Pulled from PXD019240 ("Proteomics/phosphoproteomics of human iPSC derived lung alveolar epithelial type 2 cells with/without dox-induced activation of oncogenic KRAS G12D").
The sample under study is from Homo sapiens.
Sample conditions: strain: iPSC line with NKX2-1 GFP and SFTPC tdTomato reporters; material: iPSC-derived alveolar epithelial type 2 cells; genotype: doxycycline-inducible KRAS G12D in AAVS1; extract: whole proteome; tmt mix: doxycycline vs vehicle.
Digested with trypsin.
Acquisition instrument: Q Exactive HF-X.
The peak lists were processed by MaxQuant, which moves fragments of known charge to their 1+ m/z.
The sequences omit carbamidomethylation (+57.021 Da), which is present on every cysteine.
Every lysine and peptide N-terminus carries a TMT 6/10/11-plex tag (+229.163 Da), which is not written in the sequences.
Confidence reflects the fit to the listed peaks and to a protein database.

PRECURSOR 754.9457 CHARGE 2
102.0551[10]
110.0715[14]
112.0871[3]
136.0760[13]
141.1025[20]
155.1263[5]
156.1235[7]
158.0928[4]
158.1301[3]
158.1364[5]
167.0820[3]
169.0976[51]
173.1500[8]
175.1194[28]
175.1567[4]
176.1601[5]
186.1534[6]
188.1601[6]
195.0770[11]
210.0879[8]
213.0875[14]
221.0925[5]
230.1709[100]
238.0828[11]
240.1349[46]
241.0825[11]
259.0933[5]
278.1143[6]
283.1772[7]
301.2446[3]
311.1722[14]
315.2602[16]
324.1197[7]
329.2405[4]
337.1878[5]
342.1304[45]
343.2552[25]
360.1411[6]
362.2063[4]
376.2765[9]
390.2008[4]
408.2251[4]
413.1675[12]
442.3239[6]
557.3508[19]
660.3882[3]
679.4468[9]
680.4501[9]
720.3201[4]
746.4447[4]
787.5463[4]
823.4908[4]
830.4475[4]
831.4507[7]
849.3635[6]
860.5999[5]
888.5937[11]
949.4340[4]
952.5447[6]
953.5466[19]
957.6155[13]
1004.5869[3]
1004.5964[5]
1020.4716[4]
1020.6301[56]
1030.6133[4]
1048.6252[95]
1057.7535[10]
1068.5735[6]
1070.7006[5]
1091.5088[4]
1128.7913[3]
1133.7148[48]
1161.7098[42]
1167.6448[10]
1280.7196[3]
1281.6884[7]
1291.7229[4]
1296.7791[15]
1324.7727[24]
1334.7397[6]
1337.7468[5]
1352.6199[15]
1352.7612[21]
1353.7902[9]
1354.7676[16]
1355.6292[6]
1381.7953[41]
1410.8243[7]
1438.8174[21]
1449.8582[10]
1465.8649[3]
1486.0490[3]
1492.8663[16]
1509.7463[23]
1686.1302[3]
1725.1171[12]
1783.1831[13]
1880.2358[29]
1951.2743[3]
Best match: LVDTGDKFR - 90%
Molecular formula: C62[13C]8H115N15[15N]2O19
Theoretical neutral mass: 1507.8764 Da
Protein match: Spectrin beta chain, non-erythrocytic 1 (SPTBN1, Q01082)
Taxon: Homo sapiens
Order not shown by the fragments: T4-D6, K7-F8
Assigned peaks:
y1: 175.1194
y3: 679.4468
y6: 952.5447
b1: 343.2552
b2: 442.3239
b3: 557.3508
b6: 830.4475
y1-NH3: 158.0928
a1: 315.2602
imm(R-NH3): 112.0871
intact tag: 230.1709